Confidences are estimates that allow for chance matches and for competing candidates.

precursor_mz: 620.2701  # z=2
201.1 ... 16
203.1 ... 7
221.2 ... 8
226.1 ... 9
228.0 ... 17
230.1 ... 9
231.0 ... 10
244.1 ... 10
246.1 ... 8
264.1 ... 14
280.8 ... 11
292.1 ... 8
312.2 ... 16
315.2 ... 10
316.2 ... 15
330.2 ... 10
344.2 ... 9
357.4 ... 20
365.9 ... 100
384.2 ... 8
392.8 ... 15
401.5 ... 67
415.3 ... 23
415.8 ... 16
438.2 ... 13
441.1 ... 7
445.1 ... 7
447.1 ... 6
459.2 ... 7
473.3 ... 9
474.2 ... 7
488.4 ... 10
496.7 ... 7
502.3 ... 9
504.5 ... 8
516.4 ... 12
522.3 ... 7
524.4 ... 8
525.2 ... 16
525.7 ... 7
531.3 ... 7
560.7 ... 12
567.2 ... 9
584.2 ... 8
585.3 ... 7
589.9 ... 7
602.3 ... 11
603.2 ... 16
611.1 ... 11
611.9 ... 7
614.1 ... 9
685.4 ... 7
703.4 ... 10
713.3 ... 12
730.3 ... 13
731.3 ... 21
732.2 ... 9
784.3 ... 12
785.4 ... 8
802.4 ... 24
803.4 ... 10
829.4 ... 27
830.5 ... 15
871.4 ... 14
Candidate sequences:
* VTEEGSQASSSSA (0.99)
Mods: none; Theoretical neutral mass: 1238.5263 Da; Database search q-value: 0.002; Observed mass: 1238.526 Da; Cleavage: one end was not made by the enzyme
Explained peaks:
201.1 ... 16 = b2
203.1 ... 7 = ?
221.2 ... 8 = ?
226.1 ... 9 = ?
228.0 ... 17 = ?
230.1 ... 9 = ?
231.0 ... 10 = ?
244.1 ... 10 = ?
246.1 ... 8 = y3-H2O
264.1 ... 14 = y3
280.8 ... 11 = ?
292.1 ... 8 = ?
312.2 ... 16 = b3-H2O
315.2 ... 10 = ?
316.2 ... 15 = ?
330.2 ... 10 = b3
344.2 ... 9 = ?
357.4 ... 20 = ?
365.9 ... 100 = ?
384.2 ... 8 = ?
392.8 ... 15 = ?
401.5 ... 67 = ?
415.3 ... 23 = ?
415.8 ... 16 = ?
438.2 ... 13 = y5
441.1 ... 7 = b4-H2O
445.1 ... 7 = ?
447.1 ... 6 = ?
459.2 ... 7 = b4
473.3 ... 9 = ?
474.2 ... 7 = ?
488.4 ... 10 = ?
496.7 ... 7 = ?
502.3 ... 9 = ?
504.5 ... 8 = ?
516.4 ... 12 = ?
522.3 ... 7 = ?
524.4 ... 8 = ?
525.2 ... 16 = ?
525.7 ... 7 = ?
531.3 ... 7 = ?
560.7 ... 12 = ?
567.2 ... 9 = ?
584.2 ... 8 = ?
585.3 ... 7 = ?
589.9 ... 7 = ?
602.3 ... 11 = ?
603.2 ... 16 = b6
611.1 ... 11 = ?
611.9 ... 7 = ?
614.1 ... 9 = ?
685.4 ... 7 = ?
703.4 ... 10 = ?
713.3 ... 12 = b7-H2O
730.3 ... 13 = ?
731.3 ... 21 = b7
732.2 ... 9 = b7 13C
784.3 ... 12 = b8-H2O
785.4 ... 8 = ?
802.4 ... 24 = b8
803.4 ... 10 = b8 13C
829.4 ... 27 = ?
830.5 ... 15 = ?
871.4 ... 14 = b9-H2O

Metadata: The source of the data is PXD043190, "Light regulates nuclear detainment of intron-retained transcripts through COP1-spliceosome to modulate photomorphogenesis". In terms of species, the sample is from Arabidopsis thaliana. The proteins had been digested by trypsin. Acquisition details: instrument Orbitrap Fusion, fragmentation HCD. Fragment tolerance: 0.5 m/z.